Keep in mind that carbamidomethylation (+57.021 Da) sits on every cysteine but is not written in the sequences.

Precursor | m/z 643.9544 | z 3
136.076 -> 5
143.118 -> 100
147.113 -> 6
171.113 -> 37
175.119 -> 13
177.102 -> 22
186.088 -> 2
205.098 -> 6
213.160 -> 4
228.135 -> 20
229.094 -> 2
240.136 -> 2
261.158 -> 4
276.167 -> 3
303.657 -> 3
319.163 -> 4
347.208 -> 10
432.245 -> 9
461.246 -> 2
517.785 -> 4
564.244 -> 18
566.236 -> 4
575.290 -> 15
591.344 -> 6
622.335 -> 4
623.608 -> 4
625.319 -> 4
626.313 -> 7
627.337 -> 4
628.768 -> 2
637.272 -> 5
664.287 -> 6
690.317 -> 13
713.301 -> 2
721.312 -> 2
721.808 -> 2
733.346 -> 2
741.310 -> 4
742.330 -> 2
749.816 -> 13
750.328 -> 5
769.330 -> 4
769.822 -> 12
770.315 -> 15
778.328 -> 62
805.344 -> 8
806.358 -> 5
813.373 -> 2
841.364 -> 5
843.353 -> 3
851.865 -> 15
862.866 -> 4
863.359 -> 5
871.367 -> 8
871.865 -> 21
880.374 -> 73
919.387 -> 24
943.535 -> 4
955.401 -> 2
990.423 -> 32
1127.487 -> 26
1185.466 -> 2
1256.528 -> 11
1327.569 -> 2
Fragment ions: 175.12 (y1 +R), 276.17 (y2 +T), 347.21 (y3 +A), 461.25 (y4 +N), 575.29 (y5 +N), 690.32 (y6 +D), 805.34 (y7 +D), 919.39 (y8 +N), 990.42 (y9 +A), 1127.49 (y10 +H), 564.24 (y10++), 1256.53 (y11 +E), 628.77 (y11++), 1327.57 (y12 +A), 664.29 (y12++), 721.31 (y13++ +N), 749.82 (y14++ +G), 778.33 (y15++ +G), 851.87 (y16++ +F), 880.37 (y17++ +G), 171.11 (b2 +AV), 228.14 (b3 +G), 741.31 (y14-NH3++), 769.33 (y15-H2O++), 769.82 (y15-NH3++), 843.35 (y16-NH3++), 871.37 (y17-H2O++), 871.87 (y17-NH3++), 143.12 (a2), 177.10 (internal GF-CO), 186.09 (internal NA), 205.10 (internal GF), 229.09 (internal NN), 721.81 (y13++ 13C)
Assignment: AVGFGGNAEHANDDNNATR (firm)
Modified residues: none; Monoisotopic mass: 1928.8361 Da; Explained intensity: 81%; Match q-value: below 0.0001; Precursor neutral mass: 1928.841 Da; Order taken from the database: A1-V2

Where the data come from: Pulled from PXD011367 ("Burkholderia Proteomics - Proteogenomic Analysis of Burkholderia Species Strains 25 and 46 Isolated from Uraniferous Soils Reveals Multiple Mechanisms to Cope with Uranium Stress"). Source organism: Burkholderia sp. H5.7(2011). Sample details: strain: SRS-46; genome: SAMN08567954; material: cells; treatment: uranyl nitrate; dose: 1000 µM uranium; time: 1 day; medium: 4 M medium with 0.04% yeast extract. The proteins had been digested by trypsin. These spectra were measured on Q Exactive.